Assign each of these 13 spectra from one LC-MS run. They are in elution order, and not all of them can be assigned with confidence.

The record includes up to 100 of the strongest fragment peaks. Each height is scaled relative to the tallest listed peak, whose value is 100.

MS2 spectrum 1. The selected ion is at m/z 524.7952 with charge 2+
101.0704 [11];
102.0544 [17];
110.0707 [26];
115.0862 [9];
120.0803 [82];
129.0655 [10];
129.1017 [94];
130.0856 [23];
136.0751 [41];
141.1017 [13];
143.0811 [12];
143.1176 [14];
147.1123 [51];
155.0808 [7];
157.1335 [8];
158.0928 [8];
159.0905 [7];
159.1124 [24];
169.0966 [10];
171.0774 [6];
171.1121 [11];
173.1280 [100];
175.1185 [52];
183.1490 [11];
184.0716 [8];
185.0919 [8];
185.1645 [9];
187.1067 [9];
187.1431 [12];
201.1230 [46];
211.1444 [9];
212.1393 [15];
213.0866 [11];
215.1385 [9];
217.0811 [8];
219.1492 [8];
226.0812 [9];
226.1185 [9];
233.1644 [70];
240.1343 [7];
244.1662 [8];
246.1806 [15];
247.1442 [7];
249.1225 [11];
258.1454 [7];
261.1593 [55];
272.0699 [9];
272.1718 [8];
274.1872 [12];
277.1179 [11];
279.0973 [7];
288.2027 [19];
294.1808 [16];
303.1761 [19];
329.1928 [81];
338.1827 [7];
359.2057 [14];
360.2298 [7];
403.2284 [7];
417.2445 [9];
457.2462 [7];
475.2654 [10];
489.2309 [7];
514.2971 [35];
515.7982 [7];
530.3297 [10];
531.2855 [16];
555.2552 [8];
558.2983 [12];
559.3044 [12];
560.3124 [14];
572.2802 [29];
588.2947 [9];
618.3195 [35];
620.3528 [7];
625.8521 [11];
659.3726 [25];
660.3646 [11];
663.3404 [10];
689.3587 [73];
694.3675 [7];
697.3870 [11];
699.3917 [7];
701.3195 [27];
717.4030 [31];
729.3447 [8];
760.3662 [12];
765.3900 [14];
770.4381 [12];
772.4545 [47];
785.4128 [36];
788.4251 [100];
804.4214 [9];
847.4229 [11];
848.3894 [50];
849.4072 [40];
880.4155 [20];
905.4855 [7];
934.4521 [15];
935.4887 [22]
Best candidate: M[Oxidation]KLELELR via the M+1 peak [85%]
Modified residues: oxidation on M1; Matched intensity: 10%
Peak identities: 102.0544 E immonium, 158.0928 y1-NH3, 175.1185 y1, 212.1393 b2-CH4SO, 288.2027 y2, 417.2445 y3, 530.3297 y4, 659.3726 y5, 772.4545 y6

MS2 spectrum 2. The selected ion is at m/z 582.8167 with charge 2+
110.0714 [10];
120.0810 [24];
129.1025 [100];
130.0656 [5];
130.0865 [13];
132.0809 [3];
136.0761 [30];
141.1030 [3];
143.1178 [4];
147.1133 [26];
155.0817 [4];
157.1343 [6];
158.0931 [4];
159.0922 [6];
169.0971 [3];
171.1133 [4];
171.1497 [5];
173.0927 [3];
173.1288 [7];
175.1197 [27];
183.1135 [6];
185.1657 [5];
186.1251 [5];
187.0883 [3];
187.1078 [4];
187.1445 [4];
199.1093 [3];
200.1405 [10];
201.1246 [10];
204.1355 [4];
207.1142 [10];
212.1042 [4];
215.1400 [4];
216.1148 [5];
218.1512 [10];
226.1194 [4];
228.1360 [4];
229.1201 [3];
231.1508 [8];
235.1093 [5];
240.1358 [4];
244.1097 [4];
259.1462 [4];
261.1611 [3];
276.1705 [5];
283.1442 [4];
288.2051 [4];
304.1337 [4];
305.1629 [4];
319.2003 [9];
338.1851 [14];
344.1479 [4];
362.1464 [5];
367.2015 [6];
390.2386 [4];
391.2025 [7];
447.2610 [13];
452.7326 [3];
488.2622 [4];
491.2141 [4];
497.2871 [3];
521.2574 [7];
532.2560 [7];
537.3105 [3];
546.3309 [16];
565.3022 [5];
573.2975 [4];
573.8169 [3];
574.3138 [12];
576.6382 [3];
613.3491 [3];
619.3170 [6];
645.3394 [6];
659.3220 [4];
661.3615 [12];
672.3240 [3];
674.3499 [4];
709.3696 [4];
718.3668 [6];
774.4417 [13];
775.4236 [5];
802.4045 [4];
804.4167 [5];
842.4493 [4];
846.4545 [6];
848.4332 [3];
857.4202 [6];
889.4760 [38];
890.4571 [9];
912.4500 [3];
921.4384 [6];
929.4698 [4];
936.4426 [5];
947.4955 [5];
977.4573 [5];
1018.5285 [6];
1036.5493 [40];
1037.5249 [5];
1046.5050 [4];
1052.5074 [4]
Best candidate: KFDLDVGATAK [99%]
Modified residues: none; Matched intensity: 51%
Peak identities: 120.0810 F immonium, 129.1025 y1-H2O, 130.0865 y1-NH3, 147.1133 y1, 200.1405 y2-H2O, 201.1246 y2-NH3, 218.1512 y2, 228.1360 internal-VGA, 259.1462 b2-NH3, 276.1705 b2, 319.2003 y3, 344.1479 internal-DLD, 390.2386 y4, 391.2025 b3, 447.2610 y5, 546.3309 y6, 573.8169 precursor-H2O^2, 574.3138 precursor-NH3^2, 619.3170 b5, 661.3615 y7, 774.4417 y8, 846.4545 b8, 889.4760 y9, 929.4698 b9-H2O, 947.4955 b9, 1018.5285 b10, 1036.5493 y10

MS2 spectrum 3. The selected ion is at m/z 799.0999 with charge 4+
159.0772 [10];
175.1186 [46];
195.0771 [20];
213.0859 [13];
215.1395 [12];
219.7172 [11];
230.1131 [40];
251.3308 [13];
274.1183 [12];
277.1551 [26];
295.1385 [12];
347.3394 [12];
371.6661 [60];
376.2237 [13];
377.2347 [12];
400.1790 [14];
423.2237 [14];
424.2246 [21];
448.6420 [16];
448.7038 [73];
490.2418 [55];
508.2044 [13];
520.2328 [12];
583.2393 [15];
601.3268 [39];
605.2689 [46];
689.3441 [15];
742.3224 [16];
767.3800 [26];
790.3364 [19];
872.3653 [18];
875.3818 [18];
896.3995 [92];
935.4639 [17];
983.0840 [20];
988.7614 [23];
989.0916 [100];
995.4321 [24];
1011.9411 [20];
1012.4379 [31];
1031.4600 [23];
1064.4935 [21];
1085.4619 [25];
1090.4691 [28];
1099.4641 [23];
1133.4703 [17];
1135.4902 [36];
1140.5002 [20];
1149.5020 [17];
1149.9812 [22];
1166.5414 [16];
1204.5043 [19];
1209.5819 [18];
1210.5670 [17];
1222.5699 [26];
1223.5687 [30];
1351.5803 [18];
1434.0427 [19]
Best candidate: TQTSN[Deamidated]RADEEAFVADRDDSSTPGHDWER [90%]
Modified residues: deamidation on N5; Matched intensity: 50%
Peak identities: 175.1186 y1, 213.0859 b2-NH3, 230.1131 b2, 371.6661 y5^2, 400.1790 y6^2, 448.7038 y7^2, 490.2418 y3, 605.2689 y4, 742.3224 y5, 872.3653 y15^2, 875.3818 b8, 896.3995 y7, 988.7614 y26^3, 995.4321 y17^2, 1011.9411 b18^2, 1012.4379 b18^2 M+1, 1031.4600 y27^3, 1090.4691 b20-NH3^2, 1133.4703 b10, 1140.5002 b21-H2O^2, 1149.5020 b21^2, 1204.5043 b11, 1351.5803 b12

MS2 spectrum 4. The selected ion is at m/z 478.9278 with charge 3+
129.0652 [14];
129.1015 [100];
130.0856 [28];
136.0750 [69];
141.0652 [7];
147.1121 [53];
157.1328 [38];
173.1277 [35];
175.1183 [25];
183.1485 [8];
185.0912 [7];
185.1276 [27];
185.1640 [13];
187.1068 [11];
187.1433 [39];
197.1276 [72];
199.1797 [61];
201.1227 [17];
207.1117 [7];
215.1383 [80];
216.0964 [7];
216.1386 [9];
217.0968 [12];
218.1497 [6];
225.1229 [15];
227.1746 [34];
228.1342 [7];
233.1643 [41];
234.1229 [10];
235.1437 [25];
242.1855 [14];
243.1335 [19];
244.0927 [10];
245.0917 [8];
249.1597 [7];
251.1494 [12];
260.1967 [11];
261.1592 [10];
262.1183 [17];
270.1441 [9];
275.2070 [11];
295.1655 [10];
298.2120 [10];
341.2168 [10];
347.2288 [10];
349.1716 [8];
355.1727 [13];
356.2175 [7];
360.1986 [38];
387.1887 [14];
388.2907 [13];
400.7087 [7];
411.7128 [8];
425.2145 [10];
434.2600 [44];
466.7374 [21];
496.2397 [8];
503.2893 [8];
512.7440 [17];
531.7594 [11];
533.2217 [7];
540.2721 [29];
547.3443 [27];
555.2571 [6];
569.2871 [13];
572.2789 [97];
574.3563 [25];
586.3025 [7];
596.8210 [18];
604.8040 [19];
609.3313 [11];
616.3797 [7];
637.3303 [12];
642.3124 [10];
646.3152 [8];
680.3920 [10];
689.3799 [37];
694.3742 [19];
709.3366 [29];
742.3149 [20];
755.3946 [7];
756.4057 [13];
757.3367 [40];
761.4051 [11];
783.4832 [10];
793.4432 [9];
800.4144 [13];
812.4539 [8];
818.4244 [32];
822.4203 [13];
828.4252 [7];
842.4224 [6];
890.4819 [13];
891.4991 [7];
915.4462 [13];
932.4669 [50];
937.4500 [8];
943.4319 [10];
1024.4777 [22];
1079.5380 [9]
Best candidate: QLLFNEDGELKK via the M+1 peak [80%] / Q[Deamidated]LLFNEDGELKK [15%]
Either deamidation, or the instrument picked a heavier isotope.
Peak identities, taking the likeliest candidate: 129.1015 y1-H2O, 130.0856 y1-NH3, 147.1121 y1, 225.1229 b2-NH3, 275.2070 y2, 388.2907 y3, 400.7087 y7-H2O^2, 466.7374 y8^2, 531.7594 y9-NH3^2, 540.2721 y9^2, 574.3563 y5, 689.3799 y6, 800.4144 y7-H2O, 818.4244 y7, 915.4462 y8-NH3, 932.4669 y8, 1079.5380 y9

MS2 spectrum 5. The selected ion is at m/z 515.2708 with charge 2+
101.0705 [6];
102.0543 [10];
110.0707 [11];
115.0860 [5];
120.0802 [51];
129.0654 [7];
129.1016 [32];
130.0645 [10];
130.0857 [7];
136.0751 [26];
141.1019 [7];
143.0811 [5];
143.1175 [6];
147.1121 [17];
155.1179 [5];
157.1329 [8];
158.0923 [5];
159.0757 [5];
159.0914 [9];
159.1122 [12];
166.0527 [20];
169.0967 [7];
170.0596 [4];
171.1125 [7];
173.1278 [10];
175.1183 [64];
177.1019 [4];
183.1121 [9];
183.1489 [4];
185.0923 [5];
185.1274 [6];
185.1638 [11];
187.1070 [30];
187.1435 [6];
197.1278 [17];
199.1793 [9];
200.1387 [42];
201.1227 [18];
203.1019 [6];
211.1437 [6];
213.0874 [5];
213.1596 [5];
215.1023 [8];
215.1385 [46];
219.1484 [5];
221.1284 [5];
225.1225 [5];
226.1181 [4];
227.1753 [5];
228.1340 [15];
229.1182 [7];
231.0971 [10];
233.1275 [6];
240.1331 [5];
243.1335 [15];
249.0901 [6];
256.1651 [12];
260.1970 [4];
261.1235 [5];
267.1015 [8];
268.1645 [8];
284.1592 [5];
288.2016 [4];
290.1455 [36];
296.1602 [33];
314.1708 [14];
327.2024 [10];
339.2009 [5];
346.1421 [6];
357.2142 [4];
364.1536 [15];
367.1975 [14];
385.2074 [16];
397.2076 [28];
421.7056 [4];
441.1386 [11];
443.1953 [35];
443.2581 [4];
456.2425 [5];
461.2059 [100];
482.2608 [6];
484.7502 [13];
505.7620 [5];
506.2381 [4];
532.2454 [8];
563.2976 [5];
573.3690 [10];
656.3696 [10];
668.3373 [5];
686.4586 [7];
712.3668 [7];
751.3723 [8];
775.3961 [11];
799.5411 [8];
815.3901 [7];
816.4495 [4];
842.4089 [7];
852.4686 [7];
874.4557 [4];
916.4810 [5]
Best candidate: EIAALAPPTM[Oxidation] [99%]
Modified residues: oxidation on M10; Matched intensity: 34%
Peak identities: 102.0543 a1, 166.0527 y1, 203.1019 y2-CH4SO, 215.1385 a2, 225.1225 b2-H2O, 243.1335 b2, 249.0901 y2-H2O, 256.1651 internal-IAA, 267.1015 y2, 296.1602 b3-H2O, 314.1708 b3, 327.2024 internal-AALA, 346.1421 y3-H2O, 357.2142 a4, 364.1536 y3, 367.1975 b4-H2O, 385.2074 b4, 397.2076 y4-CH4SO, 443.1953 y4-H2O, 461.2059 y4, 532.2454 y5

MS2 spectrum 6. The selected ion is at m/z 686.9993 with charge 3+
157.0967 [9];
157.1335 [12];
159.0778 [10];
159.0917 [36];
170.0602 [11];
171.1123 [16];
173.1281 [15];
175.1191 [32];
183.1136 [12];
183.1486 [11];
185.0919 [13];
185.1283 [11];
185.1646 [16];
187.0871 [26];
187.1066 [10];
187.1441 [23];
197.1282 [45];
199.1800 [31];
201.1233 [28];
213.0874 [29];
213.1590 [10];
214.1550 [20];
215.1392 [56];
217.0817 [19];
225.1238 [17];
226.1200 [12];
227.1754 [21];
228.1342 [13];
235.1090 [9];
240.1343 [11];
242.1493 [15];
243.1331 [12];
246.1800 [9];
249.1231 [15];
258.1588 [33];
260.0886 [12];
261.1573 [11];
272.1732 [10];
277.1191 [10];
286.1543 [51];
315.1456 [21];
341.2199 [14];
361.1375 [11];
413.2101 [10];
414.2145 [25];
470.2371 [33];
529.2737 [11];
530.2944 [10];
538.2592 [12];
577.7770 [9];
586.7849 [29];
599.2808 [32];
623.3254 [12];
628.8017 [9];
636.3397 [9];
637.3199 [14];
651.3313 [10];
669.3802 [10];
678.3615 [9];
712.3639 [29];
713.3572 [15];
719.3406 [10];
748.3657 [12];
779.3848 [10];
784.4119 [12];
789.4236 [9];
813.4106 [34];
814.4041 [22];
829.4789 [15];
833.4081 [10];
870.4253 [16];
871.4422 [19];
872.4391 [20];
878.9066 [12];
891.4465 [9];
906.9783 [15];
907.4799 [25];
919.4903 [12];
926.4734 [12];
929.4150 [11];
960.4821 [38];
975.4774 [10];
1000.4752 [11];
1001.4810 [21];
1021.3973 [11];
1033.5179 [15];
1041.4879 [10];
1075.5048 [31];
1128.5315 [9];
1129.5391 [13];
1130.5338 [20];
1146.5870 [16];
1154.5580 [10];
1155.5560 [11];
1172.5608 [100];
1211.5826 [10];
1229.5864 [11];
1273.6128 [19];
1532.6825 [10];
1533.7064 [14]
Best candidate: VWQLGSN[Deamidated]TPN[Deamidated]FTLEGHEK [90%]
Modified residues: deamidation on N7 and deamidation on N10; Matched intensity: 34%
Peak identities: 159.0917 W immonium, 258.1588 a2, 260.0886 internal-GSN[Deamidated], 286.1543 b2, 361.1375 internal-GSN[Deamidated]T, 413.2101 y3, 414.2145 b3, 470.2371 y4, 538.2592 y9^2, 577.7770 y10-H2O^2, 586.7849 y10^2, 599.2808 y5, 628.8017 y11-NH3^2, 712.3639 y6, 813.4106 y7, 878.9066 y16-NH3^2, 960.4821 y8, 1075.5048 y9, 1154.5580 y10-H2O, 1155.5560 y10-H2O M+1, 1172.5608 y10, 1273.6128 y11, 1532.6825 y14

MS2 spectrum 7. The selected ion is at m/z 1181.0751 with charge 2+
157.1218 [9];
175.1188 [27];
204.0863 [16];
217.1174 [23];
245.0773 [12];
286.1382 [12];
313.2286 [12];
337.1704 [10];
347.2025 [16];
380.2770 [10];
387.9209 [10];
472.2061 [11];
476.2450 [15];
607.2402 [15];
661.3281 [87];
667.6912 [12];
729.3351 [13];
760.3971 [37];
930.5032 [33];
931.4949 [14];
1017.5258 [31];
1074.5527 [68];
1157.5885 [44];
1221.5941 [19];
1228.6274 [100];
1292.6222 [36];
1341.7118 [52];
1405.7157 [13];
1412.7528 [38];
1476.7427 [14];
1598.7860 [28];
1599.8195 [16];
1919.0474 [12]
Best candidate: GLGLDENGDALTMGSGLVGQETAR [90%]
Modified residues: none; Matched intensity: 39%
Peak identities: 175.1188 y1, 286.1382 internal-GLD, 347.2025 y3, 472.2061 internal-LDEN, 476.2450 y4, 661.3281 y6, 760.3971 y7, 930.5032 y9, 1017.5258 y10, 1074.5527 y11

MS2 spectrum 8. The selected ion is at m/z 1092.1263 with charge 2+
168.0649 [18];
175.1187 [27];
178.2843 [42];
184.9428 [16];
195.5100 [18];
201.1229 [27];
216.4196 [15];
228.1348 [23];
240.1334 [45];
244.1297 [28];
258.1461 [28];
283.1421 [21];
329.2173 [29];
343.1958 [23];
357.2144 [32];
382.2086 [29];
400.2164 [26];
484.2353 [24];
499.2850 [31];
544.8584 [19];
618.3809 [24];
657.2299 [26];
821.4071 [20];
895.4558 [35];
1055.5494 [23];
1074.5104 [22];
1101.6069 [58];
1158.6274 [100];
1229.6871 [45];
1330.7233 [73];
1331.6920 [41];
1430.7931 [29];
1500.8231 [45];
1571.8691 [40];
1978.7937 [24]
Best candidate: LSGVVGVAAVTAGPGLTN[Deamidated]TVTAVK [85%]
Modified residues: deamidation on N18; Matched intensity: 57%
Peak identities: 201.1229 b2, 228.1348 internal-GVA, 240.1334 b3-H2O, 244.1297 internal-SGV, 258.1461 b3, 283.1421 internal-AGPG, 329.2173 a4, 343.1958 internal-SGVV, 357.2144 b4, 618.3809 y6, 1101.6069 y11, 1158.6274 y12, 1229.6871 y13, 1330.7233 y14, 1500.8231 y16, 1571.8691 y17

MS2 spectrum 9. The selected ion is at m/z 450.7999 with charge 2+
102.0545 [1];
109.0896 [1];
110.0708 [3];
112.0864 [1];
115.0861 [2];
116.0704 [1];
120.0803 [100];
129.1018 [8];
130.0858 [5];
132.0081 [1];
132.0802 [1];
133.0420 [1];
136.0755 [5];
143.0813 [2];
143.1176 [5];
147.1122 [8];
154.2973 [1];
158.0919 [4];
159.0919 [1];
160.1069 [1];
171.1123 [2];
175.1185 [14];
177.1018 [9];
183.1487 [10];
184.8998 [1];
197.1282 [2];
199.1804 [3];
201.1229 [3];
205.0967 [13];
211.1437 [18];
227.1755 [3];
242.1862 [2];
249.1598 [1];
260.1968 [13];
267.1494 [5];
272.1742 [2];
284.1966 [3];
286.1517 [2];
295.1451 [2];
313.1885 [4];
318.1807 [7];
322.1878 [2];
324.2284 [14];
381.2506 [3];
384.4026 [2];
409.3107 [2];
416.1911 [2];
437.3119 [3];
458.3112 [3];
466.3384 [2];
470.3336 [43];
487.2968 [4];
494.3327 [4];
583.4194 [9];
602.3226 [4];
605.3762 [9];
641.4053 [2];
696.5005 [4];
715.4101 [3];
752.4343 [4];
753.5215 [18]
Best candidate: FGLLPLLK [99%]
Modified residues: none; Matched intensity: 74%
Peak identities: 120.0803 F immonium, 129.1018 y1-H2O, 130.0858 y1-NH3, 143.1176 internal-GL-CO, 147.1122 y1, 171.1123 internal-GL, 177.1018 a2, 183.1487 internal-LP-CO, 199.1804 internal-LL-CO, 205.0967 b2, 211.1437 internal-LP, 227.1755 internal-LL, 242.1862 y2-H2O, 260.1968 y2, 284.1966 internal-GLL, 318.1807 b3, 324.2284 internal-LLP, 381.2506 internal-GLLP, 437.3119 internal-LLPL, 470.3336 y4, 583.4194 y5, 641.4053 b6, 696.5005 y6, 753.5215 y7

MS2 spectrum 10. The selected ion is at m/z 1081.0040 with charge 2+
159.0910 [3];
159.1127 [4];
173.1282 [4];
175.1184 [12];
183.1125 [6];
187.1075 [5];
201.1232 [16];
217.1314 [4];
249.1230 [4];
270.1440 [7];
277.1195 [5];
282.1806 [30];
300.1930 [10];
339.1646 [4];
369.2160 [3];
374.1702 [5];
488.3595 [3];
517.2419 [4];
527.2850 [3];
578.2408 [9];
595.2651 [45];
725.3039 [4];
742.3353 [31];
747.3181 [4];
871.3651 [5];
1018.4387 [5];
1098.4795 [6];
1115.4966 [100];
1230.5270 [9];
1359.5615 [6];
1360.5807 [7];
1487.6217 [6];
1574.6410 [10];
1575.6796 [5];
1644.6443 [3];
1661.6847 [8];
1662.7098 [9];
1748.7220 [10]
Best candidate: IAVISSTQDEPFEFPC[Carbamidomethyl]YR via the M+2 peak [65%] / IAVISSTQ[Deamidated]DEPFEFPC[Carbamidomethyl]YR via the M+1 peak [25%]
Either deamidation, or the instrument picked a heavier isotope.
Peak identities, taking the likeliest candidate: 173.1282 internal-IS-CO, 175.1184 y1, 183.1125 internal-IS-H2O, 201.1232 internal-IS, 249.1230 internal-FE-CO, 277.1195 internal-FE, 282.1806 internal-VIS-H2O, 300.1930 internal-VIS, 374.1702 internal-EPF, 578.2408 y4-NH3, 595.2651 y4, 725.3039 y5-NH3, 742.3353 y5, 871.3651 y6, 1018.4387 y7, 1098.4795 y8-NH3, 1115.4966 y8, 1359.5615 y10, 1487.6217 y11

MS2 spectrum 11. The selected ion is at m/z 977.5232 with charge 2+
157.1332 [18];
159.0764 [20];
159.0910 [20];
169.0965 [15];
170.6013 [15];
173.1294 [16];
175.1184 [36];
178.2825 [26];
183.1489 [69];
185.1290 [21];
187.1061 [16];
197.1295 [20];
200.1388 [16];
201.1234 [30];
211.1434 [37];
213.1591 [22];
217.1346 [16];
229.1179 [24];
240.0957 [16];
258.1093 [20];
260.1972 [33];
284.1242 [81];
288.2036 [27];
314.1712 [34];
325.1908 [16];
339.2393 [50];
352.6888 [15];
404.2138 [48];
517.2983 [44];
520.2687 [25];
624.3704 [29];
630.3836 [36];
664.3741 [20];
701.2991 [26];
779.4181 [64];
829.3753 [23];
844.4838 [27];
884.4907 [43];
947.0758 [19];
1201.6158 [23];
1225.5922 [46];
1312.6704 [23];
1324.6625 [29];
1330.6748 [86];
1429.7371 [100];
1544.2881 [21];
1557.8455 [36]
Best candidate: no reliable match

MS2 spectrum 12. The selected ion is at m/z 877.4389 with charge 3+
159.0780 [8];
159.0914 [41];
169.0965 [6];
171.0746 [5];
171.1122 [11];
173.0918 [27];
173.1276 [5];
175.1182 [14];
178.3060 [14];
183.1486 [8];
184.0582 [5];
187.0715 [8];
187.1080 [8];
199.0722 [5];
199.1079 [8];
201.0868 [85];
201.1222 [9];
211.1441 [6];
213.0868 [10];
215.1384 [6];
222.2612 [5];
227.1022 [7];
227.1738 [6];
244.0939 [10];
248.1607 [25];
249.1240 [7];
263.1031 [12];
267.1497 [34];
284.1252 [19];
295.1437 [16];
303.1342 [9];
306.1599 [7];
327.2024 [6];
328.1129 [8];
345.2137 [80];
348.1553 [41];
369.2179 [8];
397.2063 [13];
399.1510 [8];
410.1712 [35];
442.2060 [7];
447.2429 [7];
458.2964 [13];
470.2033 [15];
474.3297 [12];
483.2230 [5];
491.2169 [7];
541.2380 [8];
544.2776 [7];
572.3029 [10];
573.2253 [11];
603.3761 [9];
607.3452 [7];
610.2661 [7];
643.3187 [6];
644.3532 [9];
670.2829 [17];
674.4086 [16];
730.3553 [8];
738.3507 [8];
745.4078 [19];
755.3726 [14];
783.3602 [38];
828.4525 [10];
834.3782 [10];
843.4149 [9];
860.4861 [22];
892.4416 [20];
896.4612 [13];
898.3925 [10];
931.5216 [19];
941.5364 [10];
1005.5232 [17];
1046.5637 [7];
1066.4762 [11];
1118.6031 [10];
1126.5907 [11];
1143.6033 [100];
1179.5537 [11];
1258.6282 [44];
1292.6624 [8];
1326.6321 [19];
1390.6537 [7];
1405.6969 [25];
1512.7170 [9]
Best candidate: ADGGE[Methyl]EPLPEGIFWLLM[Oxidation]TGEIPTK [30%] / ADGGEE[Methyl]PLPEGIFWLLM[Oxidation]TGEIPTK [30%] / AD[Methyl]GGEEPLPEGIFWLLM[Oxidation]TGEIPTK [30%]
The doubt is over which residue is modified.
Peak identities, taking the likeliest candidate: 159.0780 a2, 159.0914 W immonium, 187.0715 b2, 244.0939 b3, 248.1607 y2, 284.1252 internal-PEG, 327.2024 y3-H2O, 345.2137 y3, 397.2063 internal-LPEG, 447.2429 internal-IFW, 458.2964 y4, 544.2776 internal-PEGIF, 573.2253 b6, 607.3452 internal-PLPEGI, 644.3532 y6, 730.3553 internal-PEGIFW, 745.4078 y7, 783.3602 b8, 828.4525 y8-CH4SO, 892.4416 y8, 941.5364 y9-CH4SO, 1005.5232 y9, 1066.4762 b11, 1118.6031 y10, 1179.5537 b12, 1326.6321 b13, 1512.7170 b14

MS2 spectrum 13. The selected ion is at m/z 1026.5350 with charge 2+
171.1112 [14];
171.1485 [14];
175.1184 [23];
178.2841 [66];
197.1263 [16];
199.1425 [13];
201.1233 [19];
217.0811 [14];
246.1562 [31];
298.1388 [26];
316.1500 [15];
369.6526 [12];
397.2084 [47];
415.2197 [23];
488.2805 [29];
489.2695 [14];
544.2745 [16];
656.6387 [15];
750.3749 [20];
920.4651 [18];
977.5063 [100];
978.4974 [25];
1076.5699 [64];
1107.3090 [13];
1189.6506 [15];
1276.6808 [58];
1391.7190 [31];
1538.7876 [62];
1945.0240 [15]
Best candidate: no confident match

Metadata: For digestion, trypsin was used. The experiment used Orbitrap Fusion Lumos as its mass spectrometer.